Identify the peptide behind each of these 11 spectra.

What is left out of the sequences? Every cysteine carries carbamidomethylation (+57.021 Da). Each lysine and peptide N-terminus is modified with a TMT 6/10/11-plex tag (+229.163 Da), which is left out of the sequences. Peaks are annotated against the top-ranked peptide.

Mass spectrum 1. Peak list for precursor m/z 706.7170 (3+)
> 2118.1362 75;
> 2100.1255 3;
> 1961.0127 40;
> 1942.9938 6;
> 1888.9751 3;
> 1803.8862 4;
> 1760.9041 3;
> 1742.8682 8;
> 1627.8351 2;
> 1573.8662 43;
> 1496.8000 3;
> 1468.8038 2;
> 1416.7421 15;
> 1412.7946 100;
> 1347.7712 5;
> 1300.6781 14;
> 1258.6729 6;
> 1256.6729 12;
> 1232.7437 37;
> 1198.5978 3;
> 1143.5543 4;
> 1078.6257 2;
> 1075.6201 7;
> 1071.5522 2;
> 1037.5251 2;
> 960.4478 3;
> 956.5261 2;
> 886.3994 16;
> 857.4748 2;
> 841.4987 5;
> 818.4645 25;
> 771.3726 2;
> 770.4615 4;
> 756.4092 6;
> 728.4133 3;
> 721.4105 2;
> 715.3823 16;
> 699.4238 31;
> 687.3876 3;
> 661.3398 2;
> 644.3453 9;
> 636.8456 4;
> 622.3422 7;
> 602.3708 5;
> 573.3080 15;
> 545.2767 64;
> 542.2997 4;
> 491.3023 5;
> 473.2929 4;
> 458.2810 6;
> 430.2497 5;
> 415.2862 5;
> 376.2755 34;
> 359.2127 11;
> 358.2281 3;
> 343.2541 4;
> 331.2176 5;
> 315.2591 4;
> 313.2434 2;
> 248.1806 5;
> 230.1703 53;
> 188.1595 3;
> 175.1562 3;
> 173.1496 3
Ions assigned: 230.1703 -> intact tag | 331.2176 -> a(1) | 359.2127 -> b(1) | 376.2755 -> y(1) | 430.2497 -> b(2) | 473.2929 -> y(2)-H2O | 491.3023 -> y(2) | 545.2767 -> b(3) | 622.3422 -> y(3) | 721.4105 -> y(4) | 756.4092 -> internal PEDGK | 771.3726 -> b(5) | 818.4645 -> y(5) | 886.3994 -> b(6) | 1232.7437 -> y(7) | 1300.6781 -> b(8) | 1347.7712 -> y(8) | 1468.8038 -> a(10) | 1496.8000 -> b(10) | 1573.8662 -> y(10) | 1627.8351 -> b(11) | 1742.8682 -> b(12) | 2118.1362 -> p
Putative IDs:
- EADPEDGKPVMDK (high)
Monoisotopic mass: 2117.1283 Da; Share of listed intensity explained: 54%; Order not shown by the fragments: P4-E5, G7-K8

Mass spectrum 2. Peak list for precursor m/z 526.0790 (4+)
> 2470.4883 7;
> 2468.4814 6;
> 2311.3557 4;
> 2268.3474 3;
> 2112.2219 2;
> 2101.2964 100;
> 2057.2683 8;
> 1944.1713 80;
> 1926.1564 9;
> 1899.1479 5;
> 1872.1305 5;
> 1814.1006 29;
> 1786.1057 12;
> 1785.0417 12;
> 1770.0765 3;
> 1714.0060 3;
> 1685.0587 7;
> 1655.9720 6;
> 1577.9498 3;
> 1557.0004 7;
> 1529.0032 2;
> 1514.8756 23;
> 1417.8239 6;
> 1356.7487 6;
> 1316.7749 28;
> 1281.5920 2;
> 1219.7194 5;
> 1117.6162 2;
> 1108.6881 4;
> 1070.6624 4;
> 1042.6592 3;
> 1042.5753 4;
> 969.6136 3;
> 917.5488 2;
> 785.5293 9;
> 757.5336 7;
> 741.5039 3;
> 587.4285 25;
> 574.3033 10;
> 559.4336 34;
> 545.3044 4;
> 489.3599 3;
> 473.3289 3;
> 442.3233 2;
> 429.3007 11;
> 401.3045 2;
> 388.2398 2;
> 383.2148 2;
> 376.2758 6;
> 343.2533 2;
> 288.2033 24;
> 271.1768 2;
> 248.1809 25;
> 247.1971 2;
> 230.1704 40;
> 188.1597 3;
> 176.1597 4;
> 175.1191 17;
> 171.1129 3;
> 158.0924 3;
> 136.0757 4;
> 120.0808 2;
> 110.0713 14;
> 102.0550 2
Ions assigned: 102.0550 -> imm E | 158.0924 -> y(1)-NH3 | 175.1191 -> y(1) | 230.1704 -> intact tag | 271.1768 -> y(2)-NH3 | 288.2033 -> y(2) | 559.4336 -> a(1) | 587.4285 -> b(1) | 1514.8756 -> y(11) | 1685.0587 -> b(9) | 1786.1057 -> a(10) | 1814.1006 -> b(10) | 2101.2964 -> p
Putative IDs:
- KLQELAEKGELR (fairly high)
Monoisotopic mass: 2100.2875 Da; Share of listed intensity explained: 47%; Order not shown by the fragments: L2-G9

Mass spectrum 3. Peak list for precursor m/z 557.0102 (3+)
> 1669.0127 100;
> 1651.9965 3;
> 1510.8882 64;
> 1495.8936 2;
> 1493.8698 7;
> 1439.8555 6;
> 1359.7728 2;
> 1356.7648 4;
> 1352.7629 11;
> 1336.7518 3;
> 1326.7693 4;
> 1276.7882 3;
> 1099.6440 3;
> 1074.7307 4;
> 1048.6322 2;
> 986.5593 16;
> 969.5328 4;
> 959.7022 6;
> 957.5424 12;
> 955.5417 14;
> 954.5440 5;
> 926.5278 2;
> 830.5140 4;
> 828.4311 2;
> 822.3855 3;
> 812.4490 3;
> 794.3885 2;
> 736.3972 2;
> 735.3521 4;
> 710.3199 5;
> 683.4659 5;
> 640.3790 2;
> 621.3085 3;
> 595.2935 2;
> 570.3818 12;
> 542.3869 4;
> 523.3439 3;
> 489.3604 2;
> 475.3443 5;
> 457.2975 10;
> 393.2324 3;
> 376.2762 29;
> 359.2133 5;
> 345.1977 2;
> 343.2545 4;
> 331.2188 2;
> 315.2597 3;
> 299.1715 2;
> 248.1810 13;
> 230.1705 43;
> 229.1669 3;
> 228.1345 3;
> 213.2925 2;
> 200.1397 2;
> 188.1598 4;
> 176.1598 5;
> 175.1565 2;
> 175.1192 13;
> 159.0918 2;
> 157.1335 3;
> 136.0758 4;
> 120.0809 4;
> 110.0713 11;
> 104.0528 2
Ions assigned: 136.0758 -> imm Y | 230.1705 -> intact tag | 376.2762 -> y(1) | 393.2324 -> b(1) | 595.2935 -> b(3) | 710.3199 -> b(4) | 959.7022 -> y(4) | 1074.7307 -> y(5) | 1276.7882 -> y(7) | 1669.0127 -> p
Putative IDs:
- YSDDLLKK (fairly high)
Monoisotopic mass: 1668.0067 Da; Share of listed intensity explained: 39%; Order not shown by the fragments: S2-D3, L5-K7

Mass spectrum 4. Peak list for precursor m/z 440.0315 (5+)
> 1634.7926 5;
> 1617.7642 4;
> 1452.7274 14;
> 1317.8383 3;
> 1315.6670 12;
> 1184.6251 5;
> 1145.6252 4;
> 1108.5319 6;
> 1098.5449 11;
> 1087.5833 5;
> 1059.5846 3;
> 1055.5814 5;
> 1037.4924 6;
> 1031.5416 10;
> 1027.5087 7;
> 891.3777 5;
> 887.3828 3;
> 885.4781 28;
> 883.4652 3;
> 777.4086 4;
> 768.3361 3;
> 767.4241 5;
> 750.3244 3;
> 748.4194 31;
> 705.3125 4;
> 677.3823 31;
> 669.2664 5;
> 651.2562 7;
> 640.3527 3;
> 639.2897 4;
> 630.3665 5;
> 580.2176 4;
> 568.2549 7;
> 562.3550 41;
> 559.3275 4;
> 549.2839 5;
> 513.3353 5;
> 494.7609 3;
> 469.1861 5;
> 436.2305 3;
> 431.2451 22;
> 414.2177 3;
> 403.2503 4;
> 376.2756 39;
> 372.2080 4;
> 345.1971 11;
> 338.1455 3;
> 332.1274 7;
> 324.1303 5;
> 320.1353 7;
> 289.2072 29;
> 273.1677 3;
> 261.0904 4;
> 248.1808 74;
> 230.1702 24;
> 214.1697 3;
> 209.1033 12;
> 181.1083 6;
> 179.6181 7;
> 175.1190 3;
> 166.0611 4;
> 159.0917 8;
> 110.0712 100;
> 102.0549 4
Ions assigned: 102.0549 -> imm E | 110.0712 -> imm H | 159.0917 -> imm W | 181.1083 -> internal AH-CO | 209.1033 -> internal AH | 230.1702 -> intact tag | 261.0904 -> internal ME | 273.1677 -> y(2)-NH3++ | 320.1353 -> internal EAH-H2O | 324.1303 -> internal HAD | 332.1274 -> internal MEA | 338.1455 -> internal EAH | 376.2756 -> y(1) | 403.2503 -> a(2) | 414.2177 -> b(2)-NH3 | 431.2451 -> b(2) | 469.1861 -> internal EAHM | 562.3550 -> y(2) | 677.3823 -> y(3) | 748.4194 -> y(4) | 885.4781 -> y(5) | 1055.5814 -> y(7) | 1184.6251 -> y(8) | 1315.6670 -> y(9) | 1452.7274 -> y(10) | 1617.7642 -> b(13)-NH3 | 1634.7926 -> b(13)
Putative IDs:
- NSIEAHMEAVHADWK (high)
Monoisotopic mass: 2195.1199 Da; Share of listed intensity explained: 61%; Order not shown by the fragments: N1-S2, I3-A5, A9-V10

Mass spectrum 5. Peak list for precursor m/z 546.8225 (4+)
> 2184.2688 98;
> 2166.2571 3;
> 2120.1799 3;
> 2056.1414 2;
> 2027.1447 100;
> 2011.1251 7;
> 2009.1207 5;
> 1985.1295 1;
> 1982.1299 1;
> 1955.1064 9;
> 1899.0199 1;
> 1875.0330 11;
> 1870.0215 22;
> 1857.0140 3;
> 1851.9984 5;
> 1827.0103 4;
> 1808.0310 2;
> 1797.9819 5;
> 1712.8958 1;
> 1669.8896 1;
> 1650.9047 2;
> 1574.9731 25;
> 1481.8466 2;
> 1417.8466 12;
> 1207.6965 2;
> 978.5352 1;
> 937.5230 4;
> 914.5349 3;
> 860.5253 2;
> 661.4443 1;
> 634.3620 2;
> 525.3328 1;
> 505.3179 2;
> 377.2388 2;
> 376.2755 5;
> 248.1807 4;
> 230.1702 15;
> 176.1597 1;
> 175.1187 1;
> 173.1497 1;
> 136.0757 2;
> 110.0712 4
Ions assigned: 230.1702 -> intact tag | 376.2755 -> y(1) | 377.2388 -> b(1) | 505.3179 -> y(2) | 634.3620 -> y(3) | 1207.6965 -> y(6) | 1808.0310 -> y(9) | 2184.2688 -> p
Putative IDs:
- FNKEDTKEEK (fairly high)
Monoisotopic mass: 2183.2609 Da; Share of listed intensity explained: 33%; Order not shown by the fragments: N2-E4, D5-K7

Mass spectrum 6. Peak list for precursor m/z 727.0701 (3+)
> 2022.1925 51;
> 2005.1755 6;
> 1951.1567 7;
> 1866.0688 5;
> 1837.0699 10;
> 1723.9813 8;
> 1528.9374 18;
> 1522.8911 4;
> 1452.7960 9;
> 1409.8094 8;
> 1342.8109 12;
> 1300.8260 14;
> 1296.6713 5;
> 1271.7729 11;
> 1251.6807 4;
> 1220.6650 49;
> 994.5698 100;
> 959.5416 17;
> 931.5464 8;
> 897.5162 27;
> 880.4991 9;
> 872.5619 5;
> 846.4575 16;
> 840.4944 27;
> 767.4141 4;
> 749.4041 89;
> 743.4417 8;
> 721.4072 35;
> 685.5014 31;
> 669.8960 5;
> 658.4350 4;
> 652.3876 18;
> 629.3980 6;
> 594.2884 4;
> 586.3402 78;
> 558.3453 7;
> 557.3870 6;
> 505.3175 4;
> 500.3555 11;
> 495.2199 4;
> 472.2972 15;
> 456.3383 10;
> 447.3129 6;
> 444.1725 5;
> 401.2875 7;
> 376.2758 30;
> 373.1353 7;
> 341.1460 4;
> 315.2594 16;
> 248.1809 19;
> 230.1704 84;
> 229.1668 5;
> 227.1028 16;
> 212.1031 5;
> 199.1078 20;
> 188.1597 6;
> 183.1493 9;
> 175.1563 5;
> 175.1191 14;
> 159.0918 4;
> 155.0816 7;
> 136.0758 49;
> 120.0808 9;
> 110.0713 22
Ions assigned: 136.0758 -> imm Y | 155.0816 -> internal PG | 175.1191 -> y(1) | 199.1078 -> internal PE-CO | 212.1031 -> internal PN | 227.1028 -> internal PE | 230.1704 -> intact tag | 315.2594 -> a(1) | 341.1460 -> internal PNE | 401.2875 -> y(3) | 472.2972 -> b(2) | 495.2199 -> internal PGPNE | 500.3555 -> y(4) | 558.3453 -> a(3) | 586.3402 -> b(3) | 594.2884 -> internal PGPNEV | 629.3980 -> y(5) | 721.4072 -> a(4) | 743.4417 -> y(6) | 749.4041 -> b(4) | 840.4944 -> y(7) | 846.4575 -> b(5) | 897.5162 -> y(8) | 931.5464 -> a(6) | 959.5416 -> b(6) | 994.5698 -> y(9) | 1220.6650 -> y(11)
Putative IDs:
- LENYPIPEPGPNEVLLR (high)
Monoisotopic mass: 2178.1888 Da; Share of listed intensity explained: 65%; Order not shown by the fragments: L1-E2, P7-E8

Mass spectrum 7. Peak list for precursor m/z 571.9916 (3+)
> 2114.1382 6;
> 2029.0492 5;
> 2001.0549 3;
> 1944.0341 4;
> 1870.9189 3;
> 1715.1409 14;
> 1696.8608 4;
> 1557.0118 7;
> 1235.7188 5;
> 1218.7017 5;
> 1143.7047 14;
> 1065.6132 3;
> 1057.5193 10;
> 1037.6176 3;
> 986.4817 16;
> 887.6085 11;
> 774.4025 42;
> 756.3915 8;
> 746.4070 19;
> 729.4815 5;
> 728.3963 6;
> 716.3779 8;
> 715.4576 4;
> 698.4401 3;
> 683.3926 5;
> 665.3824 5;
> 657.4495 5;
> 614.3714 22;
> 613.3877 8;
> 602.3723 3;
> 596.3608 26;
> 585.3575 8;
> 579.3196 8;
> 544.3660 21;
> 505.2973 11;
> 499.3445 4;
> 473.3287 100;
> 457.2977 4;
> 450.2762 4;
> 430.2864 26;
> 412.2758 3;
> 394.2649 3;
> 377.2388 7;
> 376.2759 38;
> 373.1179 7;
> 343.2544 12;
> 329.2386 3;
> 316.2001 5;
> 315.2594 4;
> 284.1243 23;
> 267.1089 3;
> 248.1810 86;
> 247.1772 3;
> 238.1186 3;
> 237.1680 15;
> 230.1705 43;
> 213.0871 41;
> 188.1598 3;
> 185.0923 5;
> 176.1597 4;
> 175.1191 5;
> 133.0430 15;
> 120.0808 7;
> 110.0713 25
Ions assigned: 133.0430 -> imm C(cam) | 185.0923 -> internal SP | 213.0871 -> internal PD | 230.1705 -> intact tag | 237.1680 -> y(2)++ | 284.1243 -> internal PDA | 315.2594 -> a(1) | 343.2544 -> b(1) | 373.1179 -> internal CPD | 376.2759 -> y(1) | 412.2758 -> b(2)-H2O | 430.2864 -> b(2) | 473.3287 -> y(2) | 499.3445 -> a(3) | 544.3660 -> y(3) | 596.3608 -> b(4)-H2O | 614.3714 -> b(4) | 657.4495 -> y(4) | 746.4070 -> a(5) | 756.3915 -> b(5)-H2O | 774.4025 -> b(5) | 986.4817 -> b(7) | 1057.5193 -> b(8)
Putative IDs:
- LSPSCPDALAPK (high)
Monoisotopic mass: 1712.9537 Da; Share of listed intensity explained: 61%; Order not shown by the fragments: P3-S4, P6-D7

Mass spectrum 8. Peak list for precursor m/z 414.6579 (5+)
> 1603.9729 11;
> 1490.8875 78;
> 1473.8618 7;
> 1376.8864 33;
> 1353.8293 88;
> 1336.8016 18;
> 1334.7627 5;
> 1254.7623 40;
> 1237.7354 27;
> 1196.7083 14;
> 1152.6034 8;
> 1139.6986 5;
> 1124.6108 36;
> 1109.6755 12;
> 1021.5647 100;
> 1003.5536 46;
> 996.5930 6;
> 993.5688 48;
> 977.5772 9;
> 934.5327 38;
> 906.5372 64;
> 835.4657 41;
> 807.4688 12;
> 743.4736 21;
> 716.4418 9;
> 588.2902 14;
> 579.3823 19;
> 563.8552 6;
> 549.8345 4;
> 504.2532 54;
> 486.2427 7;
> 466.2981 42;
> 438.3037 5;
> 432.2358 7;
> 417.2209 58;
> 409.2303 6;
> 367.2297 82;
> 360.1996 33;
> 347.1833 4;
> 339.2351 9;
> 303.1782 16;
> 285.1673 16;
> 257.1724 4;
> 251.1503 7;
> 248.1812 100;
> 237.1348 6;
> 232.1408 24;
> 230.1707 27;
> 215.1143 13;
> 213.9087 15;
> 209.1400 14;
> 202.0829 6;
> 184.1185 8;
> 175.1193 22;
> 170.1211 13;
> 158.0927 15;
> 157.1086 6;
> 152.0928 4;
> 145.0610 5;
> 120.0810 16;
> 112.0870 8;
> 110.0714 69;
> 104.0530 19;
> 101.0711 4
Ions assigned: 101.0711 -> imm Q | 110.0714 -> imm H | 112.0870 -> imm R-NH3 | 157.1086 -> y(1)-H2O | 158.0927 -> y(1)-NH3 | 175.1193 -> y(1) | 184.1185 -> b(1)++ | 230.1707 -> intact tag | 339.2351 -> a(1) | 367.2297 -> b(1) | 438.3037 -> a(2) | 466.2981 -> b(2) | 563.8552 -> y(7)++ | 579.3823 -> b(3) | 716.4418 -> b(4) | 743.4736 -> y(4) | 996.5930 -> y(6)-NH3 | 1109.6755 -> y(7)-NH3 | 1237.7354 -> y(8)-NH3 | 1254.7623 -> y(8) | 1336.8016 -> y(9)-NH3 | 1353.8293 -> y(9) | 1473.8618 -> y(10)-NH3 | 1490.8875 -> y(10) | 1603.9729 -> y(11)
Putative IDs:
- HVLHVQLNRPNKR (high)
Monoisotopic mass: 2068.2536 Da; Share of listed intensity explained: 41%; Order not shown by the fragments: L7-R9, P10-K12

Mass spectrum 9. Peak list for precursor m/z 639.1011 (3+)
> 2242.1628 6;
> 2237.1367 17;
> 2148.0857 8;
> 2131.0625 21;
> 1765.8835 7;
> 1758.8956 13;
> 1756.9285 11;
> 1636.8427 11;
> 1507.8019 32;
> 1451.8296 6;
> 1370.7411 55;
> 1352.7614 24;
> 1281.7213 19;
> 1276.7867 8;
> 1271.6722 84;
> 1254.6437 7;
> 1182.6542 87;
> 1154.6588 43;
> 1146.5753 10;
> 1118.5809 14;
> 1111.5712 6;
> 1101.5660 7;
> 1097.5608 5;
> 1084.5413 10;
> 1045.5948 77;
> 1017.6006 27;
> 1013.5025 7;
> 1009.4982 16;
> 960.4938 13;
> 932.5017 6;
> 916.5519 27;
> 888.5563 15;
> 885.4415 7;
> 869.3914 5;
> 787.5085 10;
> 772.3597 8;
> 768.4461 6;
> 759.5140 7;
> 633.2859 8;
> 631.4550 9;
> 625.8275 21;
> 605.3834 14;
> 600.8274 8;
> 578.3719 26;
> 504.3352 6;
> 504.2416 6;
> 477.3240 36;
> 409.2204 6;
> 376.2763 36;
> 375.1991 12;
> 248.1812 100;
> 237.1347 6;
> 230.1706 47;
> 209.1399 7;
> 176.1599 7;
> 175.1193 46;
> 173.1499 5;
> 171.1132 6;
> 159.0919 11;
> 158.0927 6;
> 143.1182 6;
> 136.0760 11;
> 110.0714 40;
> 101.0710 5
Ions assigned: 101.0710 -> imm Q | 230.1706 -> intact tag | 376.2763 -> y(1) | 477.3240 -> y(2) | 605.3834 -> y(3)
Putative IDs:
- KGPLVKQTK (fairly high)
Monoisotopic mass: 1914.2801 Da; Share of listed intensity explained: 11%; Order not shown by the fragments: K1-K6

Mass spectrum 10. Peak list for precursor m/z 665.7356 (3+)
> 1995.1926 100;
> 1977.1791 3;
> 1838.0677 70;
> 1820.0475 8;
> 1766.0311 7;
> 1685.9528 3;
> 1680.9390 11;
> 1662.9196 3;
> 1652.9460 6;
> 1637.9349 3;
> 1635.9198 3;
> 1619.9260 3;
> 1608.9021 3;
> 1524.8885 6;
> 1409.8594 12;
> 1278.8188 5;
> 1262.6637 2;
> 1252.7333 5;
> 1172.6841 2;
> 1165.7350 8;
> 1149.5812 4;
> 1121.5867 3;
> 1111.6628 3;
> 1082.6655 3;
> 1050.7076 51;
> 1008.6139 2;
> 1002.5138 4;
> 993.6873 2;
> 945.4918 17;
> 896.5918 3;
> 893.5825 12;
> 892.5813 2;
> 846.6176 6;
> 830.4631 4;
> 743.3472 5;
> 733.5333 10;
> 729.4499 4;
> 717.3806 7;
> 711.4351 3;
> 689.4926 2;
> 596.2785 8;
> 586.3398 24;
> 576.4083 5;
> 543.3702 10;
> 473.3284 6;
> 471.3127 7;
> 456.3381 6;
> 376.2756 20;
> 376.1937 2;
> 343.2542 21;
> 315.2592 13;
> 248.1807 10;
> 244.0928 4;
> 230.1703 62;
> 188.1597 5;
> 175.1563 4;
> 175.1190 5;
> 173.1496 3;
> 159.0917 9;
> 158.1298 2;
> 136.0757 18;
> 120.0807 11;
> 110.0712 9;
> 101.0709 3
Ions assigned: 101.0709 -> imm Q | 120.0807 -> imm F | 230.1703 -> intact tag | 315.2592 -> a(1) | 343.2542 -> b(1) | 376.2756 -> y(1) | 471.3127 -> b(2) | 586.3398 -> b(3) | 717.3806 -> b(4) | 733.5333 -> y(2) | 830.4631 -> b(5) | 846.6176 -> y(3) | 945.4918 -> b(6) | 993.6873 -> y(4) | 1002.5138 -> b(7) | 1050.7076 -> y(5) | 1121.5867 -> a(8) | 1149.5812 -> b(8) | 1165.7350 -> y(6) | 1262.6637 -> b(9) | 1278.8188 -> y(7) | 1409.8594 -> y(8) | 1524.8885 -> y(9) | 1619.9260 -> b(10) | 1635.9198 -> y(10)-NH3 | 1652.9460 -> y(10) | 1995.1926 -> p
Putative IDs:
- LQDMLDGFIKK (high)
Monoisotopic mass: 1994.1843 Da; Share of listed intensity explained: 61%; Order not shown by the fragments: none

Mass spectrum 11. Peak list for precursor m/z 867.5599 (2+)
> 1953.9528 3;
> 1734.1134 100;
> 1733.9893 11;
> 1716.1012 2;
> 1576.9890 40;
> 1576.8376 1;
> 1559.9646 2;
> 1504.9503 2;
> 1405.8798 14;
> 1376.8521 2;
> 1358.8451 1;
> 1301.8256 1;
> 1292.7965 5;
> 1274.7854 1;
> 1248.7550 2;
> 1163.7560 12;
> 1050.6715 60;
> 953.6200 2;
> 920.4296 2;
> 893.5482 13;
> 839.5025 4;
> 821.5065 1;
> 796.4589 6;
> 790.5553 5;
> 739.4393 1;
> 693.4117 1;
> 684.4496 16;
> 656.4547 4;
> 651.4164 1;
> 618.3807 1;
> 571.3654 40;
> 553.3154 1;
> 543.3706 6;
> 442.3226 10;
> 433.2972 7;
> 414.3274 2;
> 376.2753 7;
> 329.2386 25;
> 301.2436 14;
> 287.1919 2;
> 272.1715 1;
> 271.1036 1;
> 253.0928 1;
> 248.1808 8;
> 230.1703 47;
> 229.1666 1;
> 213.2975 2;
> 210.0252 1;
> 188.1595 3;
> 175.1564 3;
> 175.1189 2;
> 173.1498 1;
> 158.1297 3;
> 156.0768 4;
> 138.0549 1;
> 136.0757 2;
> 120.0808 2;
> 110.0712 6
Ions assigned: 136.0757 -> imm Y | 230.1703 -> intact tag | 301.2436 -> a(1) | 329.2386 -> b(1) | 376.2753 -> y(1) | 414.3274 -> a(2) | 433.2972 -> y(2) | 442.3226 -> b(2) | 543.3706 -> a(3) | 571.3654 -> b(3) | 618.3807 -> internal PYK | 651.4164 -> b(7)++ | 656.4547 -> a(4) | 684.4496 -> b(4) | 790.5553 -> y(3) | 953.6200 -> y(4) | 1050.6715 -> y(5) | 1163.7560 -> y(6) | 1274.7854 -> y(7)-H2O | 1292.7965 -> y(7) | 1301.8256 -> b(7) | 1358.8451 -> b(8) | 1405.8798 -> y(8) | 1734.1134 -> p
Putative IDs:
- VLEIPYKGK (high)
Monoisotopic mass: 1733.1060 Da; Share of listed intensity explained: 73%; Order not shown by the fragments: none

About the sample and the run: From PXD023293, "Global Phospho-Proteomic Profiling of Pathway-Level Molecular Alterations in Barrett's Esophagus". The biological material was derived from Homo sapiens. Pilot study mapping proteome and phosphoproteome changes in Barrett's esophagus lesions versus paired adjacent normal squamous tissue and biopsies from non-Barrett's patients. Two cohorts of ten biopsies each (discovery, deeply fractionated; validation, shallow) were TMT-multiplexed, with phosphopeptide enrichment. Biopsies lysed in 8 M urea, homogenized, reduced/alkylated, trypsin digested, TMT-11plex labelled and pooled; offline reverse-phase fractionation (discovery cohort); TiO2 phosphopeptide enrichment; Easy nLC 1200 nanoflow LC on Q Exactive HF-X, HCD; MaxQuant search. Protease for the digest: trypsin. The peptides were measured on Q Exactive HF-X. These are deconvoluted peaks, so an ion of higher charge, the precursor included, can appear at its 1+ m/z.